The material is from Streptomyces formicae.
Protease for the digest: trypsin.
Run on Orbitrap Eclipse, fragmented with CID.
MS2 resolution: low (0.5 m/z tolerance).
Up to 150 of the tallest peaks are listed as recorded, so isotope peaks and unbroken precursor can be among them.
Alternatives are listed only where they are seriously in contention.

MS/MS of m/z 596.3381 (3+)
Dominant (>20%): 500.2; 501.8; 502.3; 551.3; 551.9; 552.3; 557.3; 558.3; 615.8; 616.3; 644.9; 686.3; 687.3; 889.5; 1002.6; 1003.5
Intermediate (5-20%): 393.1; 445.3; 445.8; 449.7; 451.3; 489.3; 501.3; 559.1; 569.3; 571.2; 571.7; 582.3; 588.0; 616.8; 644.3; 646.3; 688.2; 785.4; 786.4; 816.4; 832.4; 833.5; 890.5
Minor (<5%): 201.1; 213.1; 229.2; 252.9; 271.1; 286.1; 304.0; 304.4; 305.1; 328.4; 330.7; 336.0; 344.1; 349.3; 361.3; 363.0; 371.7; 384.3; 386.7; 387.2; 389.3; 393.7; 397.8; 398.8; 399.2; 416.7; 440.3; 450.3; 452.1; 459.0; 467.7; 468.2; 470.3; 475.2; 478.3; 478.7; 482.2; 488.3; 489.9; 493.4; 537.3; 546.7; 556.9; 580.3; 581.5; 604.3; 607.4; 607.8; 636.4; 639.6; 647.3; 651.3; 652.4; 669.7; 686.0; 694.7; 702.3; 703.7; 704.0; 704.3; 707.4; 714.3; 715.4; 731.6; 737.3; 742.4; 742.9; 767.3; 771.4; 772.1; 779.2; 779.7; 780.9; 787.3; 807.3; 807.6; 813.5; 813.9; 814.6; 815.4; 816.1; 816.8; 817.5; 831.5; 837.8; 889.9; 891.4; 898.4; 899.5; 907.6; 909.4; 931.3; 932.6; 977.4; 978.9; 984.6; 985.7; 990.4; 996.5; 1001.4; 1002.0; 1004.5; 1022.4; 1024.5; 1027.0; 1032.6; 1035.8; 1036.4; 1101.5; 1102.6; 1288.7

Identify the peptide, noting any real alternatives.
1. [TMTpro]-LVEWGLVEGPVER [99%]

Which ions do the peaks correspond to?
mz,ion
286.1,y2-H2O+
445.3,b5++
449.7,y8++
489.3,a2+
500.2,y4+
501.8,b6++
551.3,b7++
557.3,y5+
558.3,y5+ iso1
616.3,b8++
644.3,b9++
646.3,b3+
647.3,b3+ iso1
686.3,y6+
742.4,b11++
785.4,y7+
832.4,b4+
889.5,b5+
898.4,y8+
1002.6,b6+

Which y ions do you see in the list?
y4, y5, y6, y7 and y8.

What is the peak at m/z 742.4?
At m/z 742.4 the ion is b11++, which denotes the first 11 residues (LVEWGLVEGPV), charge 2+.

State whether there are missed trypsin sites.
Zero.